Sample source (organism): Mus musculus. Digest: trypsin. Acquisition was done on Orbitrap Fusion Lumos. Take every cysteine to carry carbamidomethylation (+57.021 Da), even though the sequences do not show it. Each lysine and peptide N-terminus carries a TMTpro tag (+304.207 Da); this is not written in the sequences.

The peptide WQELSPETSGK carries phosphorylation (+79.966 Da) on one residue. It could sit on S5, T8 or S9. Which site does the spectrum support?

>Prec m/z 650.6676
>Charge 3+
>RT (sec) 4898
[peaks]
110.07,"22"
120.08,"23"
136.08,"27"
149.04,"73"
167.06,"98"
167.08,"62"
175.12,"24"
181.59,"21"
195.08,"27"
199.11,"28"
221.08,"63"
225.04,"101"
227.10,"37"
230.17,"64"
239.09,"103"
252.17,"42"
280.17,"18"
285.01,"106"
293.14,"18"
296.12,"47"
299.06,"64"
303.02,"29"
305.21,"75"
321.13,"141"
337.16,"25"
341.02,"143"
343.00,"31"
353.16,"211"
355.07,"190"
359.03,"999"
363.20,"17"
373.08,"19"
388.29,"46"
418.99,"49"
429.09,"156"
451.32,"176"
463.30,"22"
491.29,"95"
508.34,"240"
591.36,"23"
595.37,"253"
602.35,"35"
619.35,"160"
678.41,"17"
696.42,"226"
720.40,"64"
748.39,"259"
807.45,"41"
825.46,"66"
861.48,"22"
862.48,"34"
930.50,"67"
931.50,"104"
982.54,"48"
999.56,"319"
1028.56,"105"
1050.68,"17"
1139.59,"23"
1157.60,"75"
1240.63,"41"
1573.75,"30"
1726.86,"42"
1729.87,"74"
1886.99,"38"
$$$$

The modification sits at S5, so the peptide is WQELS[Phospho]PETSGK. The fragment evidence, y4 at 696.42 and y5 at 825.46, agrees with S5 but not with T8. There is a fit between y3 at 595.37, y4 at 696.42 and y5 at 825.46 and S5, and none between y3 at 595.37, y4 at 696.42 and y5 at 825.46 and S9.

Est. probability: 99%
Fragment matches:
305.21 tag ion
451.32 y1
463.30 a1
491.29 b1
508.34 y2
591.36 a2
595.37 y3
619.35 b2
678.41 y4-H2O
696.42 y4
720.40 a3
748.39 b3
807.45 y5-H2O
825.46 y5
861.48 b4
930.50 b5-H3PO4